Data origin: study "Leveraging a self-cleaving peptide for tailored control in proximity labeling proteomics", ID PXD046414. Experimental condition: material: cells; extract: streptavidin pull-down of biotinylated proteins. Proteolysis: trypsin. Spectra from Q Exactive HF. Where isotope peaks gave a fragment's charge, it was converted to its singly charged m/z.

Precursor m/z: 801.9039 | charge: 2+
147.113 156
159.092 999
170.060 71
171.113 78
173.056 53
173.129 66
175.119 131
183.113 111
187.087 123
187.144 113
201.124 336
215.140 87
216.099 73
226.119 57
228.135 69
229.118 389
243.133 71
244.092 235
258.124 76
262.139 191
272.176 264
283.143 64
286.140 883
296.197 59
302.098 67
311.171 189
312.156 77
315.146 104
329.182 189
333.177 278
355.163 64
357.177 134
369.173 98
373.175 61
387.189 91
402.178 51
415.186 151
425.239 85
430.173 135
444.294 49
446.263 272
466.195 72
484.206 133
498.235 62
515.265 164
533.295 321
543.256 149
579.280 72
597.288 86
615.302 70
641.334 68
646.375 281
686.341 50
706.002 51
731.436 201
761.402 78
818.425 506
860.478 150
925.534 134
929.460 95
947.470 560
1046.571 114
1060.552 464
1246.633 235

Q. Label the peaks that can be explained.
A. 159.092 W immonium, 286.140 b3, 947.470 y9, 818.425 y8, 1060.552 y10, 229.118 b2, 201.124 a2, 533.295 y5, 646.375 y6, 333.177 y3, 446.263 y4, 1246.633 y11, 244.092 internal DGA, 262.139 y2, 329.182 a4, 515.265 a5, 147.113 y1, 415.186 internal LEGD, 543.256 b5, 430.173 internal DGAW, 357.177 b4, 315.146 internal GAW, 929.460 y9-18, 387.189 internal SLAD, 215.140 internal LE-28, 761.402 y7, 258.124 internal AW, 243.133 internal LE, 615.302 y11-17^2, 302.098 internal EGD, 373.175 internal GDLS, 173.056 internal DG

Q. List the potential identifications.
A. LDGAWLEGDLSLADK (99%)

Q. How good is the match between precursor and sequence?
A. From the calculated m/z, 801.9041, an error of -0.3 ppm follows.